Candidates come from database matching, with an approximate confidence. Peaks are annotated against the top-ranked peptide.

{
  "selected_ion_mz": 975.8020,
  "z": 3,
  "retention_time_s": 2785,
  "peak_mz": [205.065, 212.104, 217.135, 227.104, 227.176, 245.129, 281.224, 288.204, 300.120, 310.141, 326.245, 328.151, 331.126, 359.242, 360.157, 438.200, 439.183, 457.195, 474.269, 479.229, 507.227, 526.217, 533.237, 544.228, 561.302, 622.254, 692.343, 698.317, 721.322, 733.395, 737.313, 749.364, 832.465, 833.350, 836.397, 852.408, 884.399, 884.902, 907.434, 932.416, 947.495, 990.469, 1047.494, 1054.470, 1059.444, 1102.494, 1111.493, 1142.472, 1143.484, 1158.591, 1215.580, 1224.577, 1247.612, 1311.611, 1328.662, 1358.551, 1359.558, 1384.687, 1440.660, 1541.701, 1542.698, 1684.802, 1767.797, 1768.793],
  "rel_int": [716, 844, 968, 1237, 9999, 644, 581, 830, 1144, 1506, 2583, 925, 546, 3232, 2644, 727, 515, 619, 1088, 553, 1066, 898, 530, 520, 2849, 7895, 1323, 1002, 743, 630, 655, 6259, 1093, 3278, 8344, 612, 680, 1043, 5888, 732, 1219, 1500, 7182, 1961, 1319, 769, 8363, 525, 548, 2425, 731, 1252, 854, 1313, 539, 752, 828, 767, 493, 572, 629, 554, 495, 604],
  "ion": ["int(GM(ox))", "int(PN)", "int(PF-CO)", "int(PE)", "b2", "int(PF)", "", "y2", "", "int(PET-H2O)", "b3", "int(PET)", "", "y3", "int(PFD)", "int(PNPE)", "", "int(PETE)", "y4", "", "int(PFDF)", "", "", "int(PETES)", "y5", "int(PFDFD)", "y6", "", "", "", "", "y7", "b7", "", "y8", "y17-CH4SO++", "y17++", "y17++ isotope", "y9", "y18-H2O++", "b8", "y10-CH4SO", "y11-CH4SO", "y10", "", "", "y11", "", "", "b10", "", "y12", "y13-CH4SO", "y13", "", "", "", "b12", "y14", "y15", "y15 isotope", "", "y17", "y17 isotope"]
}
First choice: LLVPFDFDPNPETESLGM(ox)ASGMSDALR (secure)
Modifications: oxidation on M18; Molecular formula: C127H197N31O44S2; Monoisotopic mass: 2924.3572 Da; Error: +9.2 ppm; Backbone bonds with an ion: 19 of 26; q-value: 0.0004; Protein: UV-stimulated scaffold protein A (UVSSA, Q2YD98); Residues whose order the peaks leave open: P4-F7, P9-N10, P11-E12, L26-R27

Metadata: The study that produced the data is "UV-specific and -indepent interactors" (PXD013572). The sample originates from Homo sapiens. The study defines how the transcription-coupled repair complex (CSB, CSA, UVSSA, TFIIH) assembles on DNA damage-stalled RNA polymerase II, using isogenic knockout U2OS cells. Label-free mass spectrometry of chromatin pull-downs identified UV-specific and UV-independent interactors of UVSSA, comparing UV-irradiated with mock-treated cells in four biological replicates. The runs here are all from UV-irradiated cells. Sample conditions: strain: U2OS Flp-In/T-REx; material: cells, chromatin-enriched fraction; treatment: UV-C irradiation; dose: 20 J/m2; time: 1 h after UV; medium: DMEM with 10% fetal bovine serum. Peptides were generated by digestion with trypsin. The instrument was Q Exactive, and the fragmentation method was HCD.